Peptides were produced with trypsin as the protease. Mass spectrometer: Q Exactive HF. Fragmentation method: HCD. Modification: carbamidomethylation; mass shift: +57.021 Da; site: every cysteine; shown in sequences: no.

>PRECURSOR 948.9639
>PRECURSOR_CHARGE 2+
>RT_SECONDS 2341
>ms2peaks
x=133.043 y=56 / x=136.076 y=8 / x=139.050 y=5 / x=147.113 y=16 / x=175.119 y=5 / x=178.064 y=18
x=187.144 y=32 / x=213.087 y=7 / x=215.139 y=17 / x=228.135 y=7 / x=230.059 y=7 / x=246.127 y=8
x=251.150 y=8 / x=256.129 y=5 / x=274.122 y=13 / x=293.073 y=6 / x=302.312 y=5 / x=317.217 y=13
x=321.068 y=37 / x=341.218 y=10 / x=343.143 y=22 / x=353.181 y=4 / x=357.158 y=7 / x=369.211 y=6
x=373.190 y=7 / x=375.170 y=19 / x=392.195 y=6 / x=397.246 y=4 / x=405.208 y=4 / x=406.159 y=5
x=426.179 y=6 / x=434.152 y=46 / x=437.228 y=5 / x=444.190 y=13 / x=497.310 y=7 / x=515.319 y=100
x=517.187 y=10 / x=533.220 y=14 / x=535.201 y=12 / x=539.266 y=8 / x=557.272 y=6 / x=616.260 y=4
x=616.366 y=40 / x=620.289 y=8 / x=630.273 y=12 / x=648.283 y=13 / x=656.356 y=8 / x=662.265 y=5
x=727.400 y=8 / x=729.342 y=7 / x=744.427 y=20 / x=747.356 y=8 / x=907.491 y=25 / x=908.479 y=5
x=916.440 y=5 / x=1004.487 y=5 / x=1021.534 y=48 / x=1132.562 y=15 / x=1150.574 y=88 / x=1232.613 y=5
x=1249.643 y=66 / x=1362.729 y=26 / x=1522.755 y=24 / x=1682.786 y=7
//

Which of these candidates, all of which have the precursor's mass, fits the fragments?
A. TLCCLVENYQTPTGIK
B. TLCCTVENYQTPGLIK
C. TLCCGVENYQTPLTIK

A (TLCCLVENYQTPTGIK).

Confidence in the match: high
Annotation:
y5+	515.32
y10+	1150.57
y11+	1249.64
immonium C(cam)	133.04
y9+	1021.53
int. LCC	434.15
y6+	616.37
int. CC	321.07
a2+	187.14
y12+	1362.73
y8+	907.49
y13+	1522.76
y7+	744.43
b3+	375.17
b2+	215.14
y1+	147.11
y10-H2O+	1132.56
int. CCLV	533.22
int. LC	274.12
b5+	648.28
y3+	317.22
b4+	535.20
b5-H2O+	630.27
b4-H2O+	517.19
y7-NH3+	727.40
int. LC-CO	246.13
a5+	620.29
b6+	747.36
immonium Y	136.08
int. CLV	373.19
b6-H2O+	729.34
y14+	1682.79
b3-H2O+	357.16
y5-H2O+	497.31
int. PTGI	369.21
int. CC-CO	293.07
y11-NH3+	1232.61
int. PTG	256.13